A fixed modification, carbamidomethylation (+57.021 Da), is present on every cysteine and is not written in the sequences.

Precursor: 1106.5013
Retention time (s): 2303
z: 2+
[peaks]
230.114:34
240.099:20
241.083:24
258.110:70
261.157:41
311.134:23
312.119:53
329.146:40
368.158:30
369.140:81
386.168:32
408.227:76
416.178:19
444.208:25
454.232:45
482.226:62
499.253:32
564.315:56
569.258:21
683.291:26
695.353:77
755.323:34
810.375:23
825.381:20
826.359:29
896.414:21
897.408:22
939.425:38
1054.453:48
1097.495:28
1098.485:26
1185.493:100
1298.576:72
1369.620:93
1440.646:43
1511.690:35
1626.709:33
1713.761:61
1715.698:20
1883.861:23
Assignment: QEAGLSDAAAIMDEDMGVFNK
Conf.: 99%
PTMs: none
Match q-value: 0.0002
Precursor neutral mass: 2210.988 Da
Annotated peaks: 230.114 a(2), 240.099 b(2)-H2O, 241.083 b(2)-NH3, 258.110 b(2), 261.157 y(2), 311.134 b(3)-H2O, 312.119 b(3)-NH3, 329.146 b(3), 368.158 b(4)-H2O, 369.140 b(4)-NH3, 386.168 b(4), 408.227 y(3), 482.226 b(5)-NH3, 499.253 b(5), 564.315 y(5), 569.258 b(6)-NH3, 683.291 b(7)-H2O, 695.353 y(6), 755.323 b(8)-NH3, 810.375 y(7), 825.381 b(9)-H2O, 826.359 b(9)-NH3, 896.414 b(10)-H2O, 897.408 b(10)-NH3, 939.425 y(8), 1054.453 y(9), 1097.495 prec-H2O^2+, 1185.493 y(10), 1298.576 y(11), 1369.620 y(12), 1440.646 y(13), 1511.690 y(14), 1626.709 y(15), 1713.761 y(16), 1883.861 y(18)

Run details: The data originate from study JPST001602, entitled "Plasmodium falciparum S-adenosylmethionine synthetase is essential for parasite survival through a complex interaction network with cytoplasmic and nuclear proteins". Sample conditions: organism: Plasmodium falciparum; strain: NF54; extract: streptavidin pull-down of biotinylated proteins; method: nanoLC-MS/MS Orbitrap Exploris 480 DDA positive mode. Digested with trypsin. The experiment used HCD for fragmentation.